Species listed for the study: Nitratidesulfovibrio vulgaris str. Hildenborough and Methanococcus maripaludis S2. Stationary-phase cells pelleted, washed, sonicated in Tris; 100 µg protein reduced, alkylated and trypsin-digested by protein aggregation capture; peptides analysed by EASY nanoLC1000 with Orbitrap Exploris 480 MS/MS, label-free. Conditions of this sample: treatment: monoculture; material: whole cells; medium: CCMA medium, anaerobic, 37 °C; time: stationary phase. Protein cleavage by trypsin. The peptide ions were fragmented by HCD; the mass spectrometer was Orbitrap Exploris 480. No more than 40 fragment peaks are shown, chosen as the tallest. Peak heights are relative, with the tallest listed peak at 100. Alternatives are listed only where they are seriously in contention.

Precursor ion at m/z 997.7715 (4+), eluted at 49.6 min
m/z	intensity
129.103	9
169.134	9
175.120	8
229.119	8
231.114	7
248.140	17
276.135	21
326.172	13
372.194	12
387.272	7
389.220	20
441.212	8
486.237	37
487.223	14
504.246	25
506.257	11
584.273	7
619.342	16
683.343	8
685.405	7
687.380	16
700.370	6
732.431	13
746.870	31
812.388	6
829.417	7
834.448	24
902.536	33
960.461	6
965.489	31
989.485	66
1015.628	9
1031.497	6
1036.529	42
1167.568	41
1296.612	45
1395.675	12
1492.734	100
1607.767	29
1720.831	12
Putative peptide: LAGLTDVYEVNSPEQAAKAIEELNSNSEIGLIITTER
How sure: uncertain
Neutral mass: 3987.057 Da
Peak assignments: 902.536 = y8 | 619.342 = y5 | 732.431 = y6 | 506.257 = y4 | 1015.628 = y9 | 175.120 = y1
Apparently also in the isolation window: QFLDPVEMAMFNADVIR [z=2] - 276.135 = b2 | 387.272 = y3 | 389.220 = b3 | 504.246 = b4 | 687.380 = y6 | 700.370 = b6 | 829.417 = b7 | 834.448 = y7 | 965.489 = y8 | 1031.497 = b9 | 1036.529 = y9 | 1167.568 = y10 | 1296.612 = y11 | 1395.675 = y12 | 1492.734 = y13 | 1607.767 = y14